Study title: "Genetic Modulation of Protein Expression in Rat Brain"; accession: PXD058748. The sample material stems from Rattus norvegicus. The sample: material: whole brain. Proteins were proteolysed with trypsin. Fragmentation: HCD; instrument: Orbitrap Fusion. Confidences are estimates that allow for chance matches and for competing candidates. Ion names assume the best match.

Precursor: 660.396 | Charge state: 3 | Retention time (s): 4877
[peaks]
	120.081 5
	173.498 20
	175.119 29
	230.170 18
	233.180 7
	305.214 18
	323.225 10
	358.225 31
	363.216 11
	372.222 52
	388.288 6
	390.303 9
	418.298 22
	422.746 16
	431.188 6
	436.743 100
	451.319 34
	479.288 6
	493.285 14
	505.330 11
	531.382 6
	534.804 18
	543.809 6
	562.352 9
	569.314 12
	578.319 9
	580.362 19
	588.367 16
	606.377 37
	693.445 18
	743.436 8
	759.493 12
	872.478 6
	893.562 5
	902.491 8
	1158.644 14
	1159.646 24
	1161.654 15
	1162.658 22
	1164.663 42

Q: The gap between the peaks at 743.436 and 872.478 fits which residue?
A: With a residue mass of 129.043, glutamate (E) matches the gap of 129.042.

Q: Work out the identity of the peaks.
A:
y1	451.319
y2	580.362
y3	693.445
y5	893.562
b1	418.298
b2	505.330
b3	606.377
b4	743.436
b4++	372.222
b5	872.478
b5++	436.743
b6++	493.285
b7++	543.809
y2-H2O	562.352
b3-H2O	588.367
b4-H2O++	363.216
b7-H2O++	534.804
b8-H2O++	578.319
a1	390.303
cleaved tag	305.214

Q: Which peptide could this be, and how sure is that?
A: (tmtpro)-LSTHELTSLLEK(tmtpro)
Conf.: high, 99%

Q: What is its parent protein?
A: Myosin phosphatase Rho-interacting protein (Mprip, Q9ERE6), residues 674 to 685.

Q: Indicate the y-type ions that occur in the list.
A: y1, y2, y3 and y5.